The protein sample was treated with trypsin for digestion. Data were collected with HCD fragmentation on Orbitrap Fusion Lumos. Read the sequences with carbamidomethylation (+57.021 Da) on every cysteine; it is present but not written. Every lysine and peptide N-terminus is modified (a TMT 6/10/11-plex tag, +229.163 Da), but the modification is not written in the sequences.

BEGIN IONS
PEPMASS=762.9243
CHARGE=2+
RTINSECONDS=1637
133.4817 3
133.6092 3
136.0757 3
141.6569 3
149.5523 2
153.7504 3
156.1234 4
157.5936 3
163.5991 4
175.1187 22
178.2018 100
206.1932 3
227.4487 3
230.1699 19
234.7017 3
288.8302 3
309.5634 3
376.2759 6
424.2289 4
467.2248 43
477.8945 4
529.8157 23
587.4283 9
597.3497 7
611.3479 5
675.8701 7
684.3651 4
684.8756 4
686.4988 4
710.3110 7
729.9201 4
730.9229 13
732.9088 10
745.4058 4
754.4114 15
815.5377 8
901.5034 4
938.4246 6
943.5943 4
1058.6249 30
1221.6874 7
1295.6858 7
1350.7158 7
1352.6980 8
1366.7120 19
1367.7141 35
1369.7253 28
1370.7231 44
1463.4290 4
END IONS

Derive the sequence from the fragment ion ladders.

The precursor's neutral mass is 1523.834 Da, given m/z 762.9243 and charge 2+.

The y ions, taken from the C-terminus, build up from water plus a proton (19.018):
y1 175.1187: +156.1009 = R
y3 467.2248: +292.1061 = a gap that fits E + Y (order open)
y5 710.3110: +243.0862 = a gap that fits D + Q, or E + N, or G + W (order open)
y7 938.4246: +228.1136 = a gap that fits D + L/I, or E + V (order open)
Mass difference, last y ion to MH+: 586.42 = K(+229.16) with the terminal +229.16

The b-ion series, read from the N-terminus, with a start of 1.007 (one proton):
b1 587.4283: +586.4210 = K(+229.16) with the terminal +229.16
b2 686.4988: +99.0705 = V
b3 815.5377: +129.0389 = E
b4 943.5943: +128.0566 = Q
b5 1058.6249: +115.0306 = D
b6 1221.6874: +163.0625 = Y
From the end of the b ladder to the whole peptide (MH+, less water): 285.14 = a gap that fits E + R, or V + W (order open)

Between the cleavages of b 1221.6874 and y 175.1187, by the precursor mass: 129.04 = E

The peptide matched here is KVEQDYER; its mass is calculated as 1523.835 Da.

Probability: 0.99
What each peak is: [(136.0757, "imm(Y)"), (175.1187, "y1"), (230.1699, "tag ion"), (467.2248, "y3"), (529.8157, "b5++"), (587.4283, "b1"), (611.3479, "b6++"), (675.8701, "b7++"), (686.4988, "b2"), (710.3110, "y5"), (754.4114, "precursor-NH3++"), (815.5377, "b3"), (938.4246, "y7"), (943.5943, "b4"), (1058.6249, "b5"), (1221.6874, "b6")]